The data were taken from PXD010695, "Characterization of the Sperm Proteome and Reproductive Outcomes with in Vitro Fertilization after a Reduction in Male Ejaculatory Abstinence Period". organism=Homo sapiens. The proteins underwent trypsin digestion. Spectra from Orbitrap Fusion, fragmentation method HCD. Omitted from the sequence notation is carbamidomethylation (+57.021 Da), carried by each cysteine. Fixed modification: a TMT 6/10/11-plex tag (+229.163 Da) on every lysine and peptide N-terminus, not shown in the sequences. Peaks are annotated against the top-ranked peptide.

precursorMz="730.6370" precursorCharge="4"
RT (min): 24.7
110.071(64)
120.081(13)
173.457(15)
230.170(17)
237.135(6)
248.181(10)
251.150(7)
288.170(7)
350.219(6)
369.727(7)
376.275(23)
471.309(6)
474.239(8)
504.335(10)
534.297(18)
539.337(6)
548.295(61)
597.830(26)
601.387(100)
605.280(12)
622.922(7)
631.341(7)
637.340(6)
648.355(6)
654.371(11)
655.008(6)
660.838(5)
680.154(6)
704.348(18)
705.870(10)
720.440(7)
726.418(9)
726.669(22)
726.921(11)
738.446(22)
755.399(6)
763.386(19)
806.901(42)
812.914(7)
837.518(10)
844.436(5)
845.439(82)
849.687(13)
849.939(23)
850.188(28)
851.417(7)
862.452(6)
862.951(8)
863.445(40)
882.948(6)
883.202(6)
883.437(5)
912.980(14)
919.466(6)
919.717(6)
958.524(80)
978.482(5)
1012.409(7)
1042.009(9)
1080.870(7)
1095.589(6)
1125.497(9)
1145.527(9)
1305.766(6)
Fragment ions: 110.071 is imm(H), 230.170 is intact tag, 237.135 is internal HV, 251.150 is internal LH, 350.219 is internal LHV, 369.727 is y4++, 376.275 is y1, 471.309 is b2, 504.335 is y2, 548.295 is b7++, 597.830 is b8++, 601.387 is y3, 631.341 is b3, 648.355 is y9++, 654.371 is b9++, 705.870 is y10++, 720.440 is y4-H2O, 738.446 is y4, 755.399 is b11++, 763.386 is y11++, 806.901 is y12++, 812.914 is b12++, 837.518 is y5, 845.439 is b5, 862.452 is b13++, 862.951 is b13++ isotope, 863.445 is y13++, 912.980 is y14++, 958.524 is b6, 1042.009 is b16++, 1095.589 is b7
First choice: LQCVDLHVISN(deam)DVCAQVHPQK (0.99)
Modifications: deamidation on N11 | Chemical formula: C120[13C]8H209N33[15N]2O38S2 | Calculated monoisotopic mass: 2918.5148 Da | Backbone bonds with an ion: 16 of 20 | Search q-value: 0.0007 | From protein: Prostate-specific antigen (KLK3, P07288)